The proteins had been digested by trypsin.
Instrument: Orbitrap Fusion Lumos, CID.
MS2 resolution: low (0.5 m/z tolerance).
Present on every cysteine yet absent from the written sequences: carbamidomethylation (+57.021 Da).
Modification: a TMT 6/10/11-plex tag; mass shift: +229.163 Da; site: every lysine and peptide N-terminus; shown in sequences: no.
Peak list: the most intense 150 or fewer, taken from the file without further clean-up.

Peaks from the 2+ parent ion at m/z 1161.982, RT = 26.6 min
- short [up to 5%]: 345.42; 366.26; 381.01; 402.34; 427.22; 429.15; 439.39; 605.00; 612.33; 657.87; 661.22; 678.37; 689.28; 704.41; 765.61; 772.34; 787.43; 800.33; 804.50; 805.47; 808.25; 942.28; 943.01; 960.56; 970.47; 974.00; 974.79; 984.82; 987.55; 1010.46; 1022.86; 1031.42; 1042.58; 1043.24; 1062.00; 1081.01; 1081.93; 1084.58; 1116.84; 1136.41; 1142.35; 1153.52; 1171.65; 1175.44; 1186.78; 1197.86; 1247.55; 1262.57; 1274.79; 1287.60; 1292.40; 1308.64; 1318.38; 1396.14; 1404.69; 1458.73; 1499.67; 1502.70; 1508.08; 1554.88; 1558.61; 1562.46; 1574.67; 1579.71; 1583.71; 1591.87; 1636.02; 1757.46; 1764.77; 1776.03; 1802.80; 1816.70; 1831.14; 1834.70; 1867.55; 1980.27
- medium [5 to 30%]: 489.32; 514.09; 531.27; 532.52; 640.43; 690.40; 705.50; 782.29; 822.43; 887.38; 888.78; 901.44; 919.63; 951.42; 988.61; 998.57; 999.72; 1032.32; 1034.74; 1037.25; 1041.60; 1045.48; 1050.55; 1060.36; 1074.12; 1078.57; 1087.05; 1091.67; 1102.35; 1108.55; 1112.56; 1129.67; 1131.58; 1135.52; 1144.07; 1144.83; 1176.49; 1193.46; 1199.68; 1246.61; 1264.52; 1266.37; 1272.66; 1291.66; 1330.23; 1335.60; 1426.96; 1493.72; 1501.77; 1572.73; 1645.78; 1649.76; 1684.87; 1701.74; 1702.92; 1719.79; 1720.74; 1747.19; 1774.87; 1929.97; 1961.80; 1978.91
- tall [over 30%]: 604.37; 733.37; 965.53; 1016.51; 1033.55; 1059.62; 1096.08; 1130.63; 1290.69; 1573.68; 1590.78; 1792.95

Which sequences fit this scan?
1) DGSDEPGTAACPNGSFHCTN (prob. 99%)

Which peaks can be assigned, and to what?
y4 at 531.27, y5 +F at 678.37, y7 +GS at 822.43, y9 +PN at 1033.55, y10 +C at 1193.46, y11 +A at 1264.52, y12 +A at 1335.60, y14 +GT at 1493.72, y15 +P at 1590.78, y16 +E at 1719.79, y19 +GSD at 1978.91, b1 +D at 345.42, b2 +G at 402.34, b3 +S at 489.32, b4 +D at 604.37, b5 +E at 733.37, b8 +PGT at 988.61, b9 +A at 1059.62, b10 +A at 1130.63, b11 +C at 1290.69, b13 +PN at 1501.77, b15 +GS at 1645.78, b16 +F at 1792.95, b17 +H at 1929.97, b17^2 at 965.53, b18^2 +C at 1045.48, b19^2 +T at 1096.08, y7-H2O at 804.50, y7-NH3 at 805.47, y9-NH3 at 1016.51, y10-NH3 at 1176.49, y11-H2O at 1246.61, y15-H2O at 1572.73, y16-H2O at 1701.74, y19-NH3 at 1961.80, b8-H2O at 970.47, b9-H2O at 1041.60, b10-H2O at 1112.56, b11-H2O at 1272.66, b16-H2O at 1774.87, a5 at 705.50, a8 at 960.56, y9+i at 1034.74, b10+i at 1131.58, b11+i at 1291.66, b13+i at 1502.70, y15+i at 1591.87, y16-H2O+i at 1702.92, y16+i at 1720.74, b16-H2O+i at 1776.03